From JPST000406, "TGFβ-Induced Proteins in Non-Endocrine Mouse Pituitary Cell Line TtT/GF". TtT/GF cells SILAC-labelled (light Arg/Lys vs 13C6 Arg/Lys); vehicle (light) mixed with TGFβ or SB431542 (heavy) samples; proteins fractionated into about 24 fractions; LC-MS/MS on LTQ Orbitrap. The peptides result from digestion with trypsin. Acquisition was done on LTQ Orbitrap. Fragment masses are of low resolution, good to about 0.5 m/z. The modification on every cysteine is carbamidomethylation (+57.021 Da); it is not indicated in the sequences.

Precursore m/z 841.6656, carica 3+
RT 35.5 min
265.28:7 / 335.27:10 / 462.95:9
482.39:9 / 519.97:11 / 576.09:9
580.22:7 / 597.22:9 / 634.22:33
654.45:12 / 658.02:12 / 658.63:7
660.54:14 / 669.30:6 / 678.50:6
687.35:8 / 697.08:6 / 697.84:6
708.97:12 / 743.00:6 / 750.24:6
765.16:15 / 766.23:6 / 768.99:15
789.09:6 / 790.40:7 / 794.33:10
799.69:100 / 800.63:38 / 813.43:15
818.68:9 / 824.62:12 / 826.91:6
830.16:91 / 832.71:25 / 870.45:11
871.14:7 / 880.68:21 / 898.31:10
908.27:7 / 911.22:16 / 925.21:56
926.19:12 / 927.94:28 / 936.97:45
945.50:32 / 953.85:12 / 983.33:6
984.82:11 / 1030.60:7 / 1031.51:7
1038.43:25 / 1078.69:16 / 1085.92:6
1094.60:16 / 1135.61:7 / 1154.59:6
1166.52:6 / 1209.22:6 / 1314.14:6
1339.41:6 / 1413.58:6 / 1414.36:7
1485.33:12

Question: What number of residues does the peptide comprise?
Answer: 20 amino acid residues.

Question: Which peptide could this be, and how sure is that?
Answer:
#1 HCQDIDECQQGNLCMNGQCR (99%)

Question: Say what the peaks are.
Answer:
799.69  b13^2+
925.21  y7
634.22  y5
945.50  b15^2+
1038.43  y8
1094.60  b18^2+
813.43  y13^2+
768.99  b6
765.16  y6
926.19  y7 M+1
1485.33  b12
658.02  b10^2+
519.97  y4
898.31  b7
335.27  y2
462.95  y3
908.27  y7-NH3
669.30  y11^2+
766.23  y6 M+1
1085.92  b18-H2O^2+
1209.22  y10